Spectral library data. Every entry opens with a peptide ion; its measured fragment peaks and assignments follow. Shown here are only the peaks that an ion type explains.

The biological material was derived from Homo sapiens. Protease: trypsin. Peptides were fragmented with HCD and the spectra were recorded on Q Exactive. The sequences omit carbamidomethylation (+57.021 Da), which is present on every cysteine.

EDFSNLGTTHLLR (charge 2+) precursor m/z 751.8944
110.073 (15) "H immonium"
120.082 (51) "F immonium"
175.121 (31) "y1"
227.069 (8) "b2-H2O"
245.079 (29) "b2"
288.205 (14) "y2"
374.146 (8) "b3-H2O"
392.152 (7) "b3"
401.297 (9) "y3"
461.179 (6) "b4-H2O"
512.810 (6) "y9++"
556.325 (6) "y10++"
575.223 (6) "b5-H2O"
629.860 (7) "y11++"
678.361 (5) "y12-H2O++"
687.357 (6) "y12++"
740.451 (17) "y6"
742.883 (16) "p-H2O++"
743.375 (17) "p-NH3++"
797.472 (100) "y7"
910.553 (31) "y8"
1024.599 (24) "y9"
1111.632 (27) "y10"
Posterior probability: 0.99

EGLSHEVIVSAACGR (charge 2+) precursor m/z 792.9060
110.073 (33) "H immonium"
112.089 (5) "R-NH3 immonium"
158.095 (6) "y1-NH3"
175.121 (21) "y1"
187.074 (11) "b2"
225.100 (13) "internal-SH"
232.142 (15) "y2"
300.159 (4) "b3"
354.144 (10) "internal-SHE"
366.180 (7) "internal-HEV"
369.180 (5) "b4-H2O"
375.150 (4) "y3-NH3"
453.213 (9) "internal-SHEV"
463.214 (11) "y4"
496.255 (17) "a5"
506.242 (22) "b5-H2O"
524.250 (24) "b5"
534.253 (19) "y5"
599.810 (33) "y11++"
621.285 (60) "y6"
625.304 (11) "a6"
634.318 (4) "y12-H2O++"
635.287 (25) "b6-H2O"
643.327 (21) "y12++"
653.298 (41) "b6"
720.356 (65) "y7"
728.376 (12) "y14++"
734.349 (24) "b7-H2O"
752.368 (37) "b7"
783.892 (100) "p-H2O++"
833.441 (90) "y8"
847.438 (14) "b8-H2O"
865.462 (21) "b8"
932.509 (88) "y9"
964.514 (11) "b9"
1061.553 (81) "y10"
1198.618 (23) "y11"
Posterior probability: 0.99